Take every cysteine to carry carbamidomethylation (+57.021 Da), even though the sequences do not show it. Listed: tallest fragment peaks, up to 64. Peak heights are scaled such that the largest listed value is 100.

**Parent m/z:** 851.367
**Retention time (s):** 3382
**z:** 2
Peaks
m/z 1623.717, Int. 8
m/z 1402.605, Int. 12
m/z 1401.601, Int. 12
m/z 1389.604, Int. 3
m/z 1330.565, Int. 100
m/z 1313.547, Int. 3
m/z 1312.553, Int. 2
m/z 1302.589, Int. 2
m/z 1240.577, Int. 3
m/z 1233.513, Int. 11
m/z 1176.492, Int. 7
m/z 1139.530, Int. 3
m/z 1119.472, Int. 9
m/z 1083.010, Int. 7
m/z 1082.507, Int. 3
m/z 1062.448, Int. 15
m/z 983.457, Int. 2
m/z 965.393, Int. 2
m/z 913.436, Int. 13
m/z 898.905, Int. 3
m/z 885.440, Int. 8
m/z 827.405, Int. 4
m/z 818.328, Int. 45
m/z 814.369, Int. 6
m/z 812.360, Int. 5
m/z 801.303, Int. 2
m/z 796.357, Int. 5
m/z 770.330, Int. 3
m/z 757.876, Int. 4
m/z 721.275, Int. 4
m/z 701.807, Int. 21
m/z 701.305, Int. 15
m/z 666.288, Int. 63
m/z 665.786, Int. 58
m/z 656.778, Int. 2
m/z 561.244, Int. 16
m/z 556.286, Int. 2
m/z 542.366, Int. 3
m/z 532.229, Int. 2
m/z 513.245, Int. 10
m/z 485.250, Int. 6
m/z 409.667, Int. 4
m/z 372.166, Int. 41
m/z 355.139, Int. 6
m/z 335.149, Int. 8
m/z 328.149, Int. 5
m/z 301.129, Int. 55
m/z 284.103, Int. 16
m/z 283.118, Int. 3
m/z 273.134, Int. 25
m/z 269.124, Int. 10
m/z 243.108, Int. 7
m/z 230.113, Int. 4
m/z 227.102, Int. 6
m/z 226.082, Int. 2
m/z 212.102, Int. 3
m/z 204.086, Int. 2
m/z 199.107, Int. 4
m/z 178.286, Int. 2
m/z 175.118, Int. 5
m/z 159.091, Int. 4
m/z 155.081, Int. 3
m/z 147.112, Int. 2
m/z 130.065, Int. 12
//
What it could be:
  NWAPGGGPFPCPECR 0.99
Mods: only the fixed ones; Formula: C74H104N22O21S2; Backbone bonds with an ion: 12 of 14; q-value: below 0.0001; Source protein: E3 ubiquitin-protein ligase TRIM4 (TRIM4, Q9C037); Protein positions: 39-53; Protein's organism: Homo sapiens
Marked peaks: int. PG 155.081 | imm. W 159.091 | y1 175.118 | int. PE-CO 199.107 | int. PGG 212.102 | int. PE 227.102 | int. PGGG 269.124 | a2 273.134 | b2-H2O 283.118 | b2-NH3 284.103 | b2 301.129 | y2 335.149 | b3-NH3 355.139 | b3 372.166 | int. PGGGPF 513.245 | y4 561.244 | y12-H2O(2+) 656.778 | y12(2+) 665.786 | y12(2+) 13C 666.288 | y13(2+) 701.305 | y13(2+) 13C 701.807 | y5 721.275 | y6-NH3 801.303 | y6 818.328 | y7 965.393 | y8 1062.448 | y9 1119.472 | y10 1176.492 | y11 1233.513 | y12-H2O 1312.553 | y12-NH3 1313.547 | y12 1330.565 | y13 1401.601 | y13 13C 1402.605

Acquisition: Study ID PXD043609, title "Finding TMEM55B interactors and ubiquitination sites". The sample comes from Homo sapiens. The protease here was trypsin. Recorded with HCD fragmentation (instrument: Orbitrap Fusion Lumos).